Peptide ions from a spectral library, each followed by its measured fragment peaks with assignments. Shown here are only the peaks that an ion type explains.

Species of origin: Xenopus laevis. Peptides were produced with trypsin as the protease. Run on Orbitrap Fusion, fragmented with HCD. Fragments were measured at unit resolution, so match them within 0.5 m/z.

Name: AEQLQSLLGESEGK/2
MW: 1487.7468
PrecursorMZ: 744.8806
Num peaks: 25
129.13 65 y1-18
146.99 30 y1
173.08 50 a2
201.06 61 b2
204.13 40 y2
315.12 21 y3-18
329.15 93 b3
403.23 25 y4-17
420.24 64 y4
442.17 22 b4
549.37 18 y5
570.29 22 b5
606.20 81 y6
607.20 37 y6 M+1
644.36 14 y12^2
719.34 67 y7
736.01 58 precursor-18^2
832.38 32 y8
919.42 100 y9
920.49 53 y9 M+1
1030.50 37 y10-17
1047.48 54 y10
1048.57 28 y10 M+1
1160.67 24 y11
1288.74 14 y12
Reliability: confident